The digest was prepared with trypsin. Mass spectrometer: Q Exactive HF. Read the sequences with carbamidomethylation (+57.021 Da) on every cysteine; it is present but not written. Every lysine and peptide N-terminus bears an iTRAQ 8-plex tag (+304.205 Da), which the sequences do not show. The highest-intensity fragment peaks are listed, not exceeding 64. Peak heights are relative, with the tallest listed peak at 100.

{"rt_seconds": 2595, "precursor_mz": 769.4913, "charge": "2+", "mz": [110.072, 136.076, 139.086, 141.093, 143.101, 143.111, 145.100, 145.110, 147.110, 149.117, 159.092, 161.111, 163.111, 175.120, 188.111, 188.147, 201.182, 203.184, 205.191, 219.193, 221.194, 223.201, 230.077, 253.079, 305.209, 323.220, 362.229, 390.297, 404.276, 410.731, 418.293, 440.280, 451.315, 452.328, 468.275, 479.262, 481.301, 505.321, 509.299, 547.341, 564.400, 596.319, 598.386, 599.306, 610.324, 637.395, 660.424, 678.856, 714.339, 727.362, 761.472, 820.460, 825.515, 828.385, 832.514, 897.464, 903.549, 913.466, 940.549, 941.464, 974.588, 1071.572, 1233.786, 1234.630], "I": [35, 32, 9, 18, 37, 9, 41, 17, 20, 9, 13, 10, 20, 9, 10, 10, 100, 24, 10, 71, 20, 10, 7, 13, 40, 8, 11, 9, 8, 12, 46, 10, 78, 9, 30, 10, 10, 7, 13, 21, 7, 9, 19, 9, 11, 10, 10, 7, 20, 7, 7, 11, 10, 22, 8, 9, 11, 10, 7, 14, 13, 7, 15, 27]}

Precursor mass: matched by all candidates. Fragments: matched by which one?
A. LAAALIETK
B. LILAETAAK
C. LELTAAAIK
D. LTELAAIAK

The answer is C. Matching b and y ions: 2 for A, 2 for B, 9 for C and 5 for D.

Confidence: high
Ions assigned: 451.315 [y1] | 418.293 [b1] | 547.341 [b2] | 974.588 [b7] | 903.549 [b6] | 660.424 [b3] | 390.297 [a1] | 832.514 [b5] | 761.472 [b4] | 564.400 [y2]